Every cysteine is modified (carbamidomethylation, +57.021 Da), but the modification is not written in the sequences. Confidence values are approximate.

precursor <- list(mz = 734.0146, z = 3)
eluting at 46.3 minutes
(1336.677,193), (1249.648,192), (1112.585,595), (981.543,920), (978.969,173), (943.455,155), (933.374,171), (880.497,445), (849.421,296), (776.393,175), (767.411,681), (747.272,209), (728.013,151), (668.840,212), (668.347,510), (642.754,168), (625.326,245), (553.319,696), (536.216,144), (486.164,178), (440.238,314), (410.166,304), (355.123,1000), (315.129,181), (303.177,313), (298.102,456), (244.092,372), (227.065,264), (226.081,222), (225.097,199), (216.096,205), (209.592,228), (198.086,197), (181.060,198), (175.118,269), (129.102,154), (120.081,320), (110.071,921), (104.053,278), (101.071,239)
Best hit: QDAGMFDVSHMTIVDLHGAR
Estimated confidence: 0.99
Theoretical neutral mass: 2199.0201 Da
Error: +0.8 ppm
Cleavages seen: 14 of 19
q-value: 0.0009
Neutral mass: 2199.022 Da
Fragment annotation: 175.118 y1 +R | 303.177 y3 +GA | 440.238 y4 +H | 553.319 y5 +L | 668.347 y6 +D | 767.411 y7 +V | 880.497 y8 +I | 981.543 y9 +T | 1112.585 y10 +M | 1249.648 y11 +H | 625.326 y11^2 | 1336.677 y12 +S | 668.840 y12^2 | 849.421 y15^2 +FDV | 943.455 y17^2 +GM | 978.969 y18^2 +A | 244.092 b2 +QD | 315.129 b3 +A | 226.081 b2-H2O | 227.065 b2-NH3 | 298.102 b3-NH3 | 355.123 b4-NH3 | 486.164 b5-NH3 | 747.272 b7-H2O | 933.374 b9-H2O | 536.216 b10-NH3^2 | 101.071 a1 | 216.096 a2 | 728.013 prec-H2O^3 | 225.097 internal SH | 104.053 imm. M | 110.071 imm. H | 120.081 imm. F

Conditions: The proteins underwent trypsin digestion. Which instrument? Q Exactive HF-X.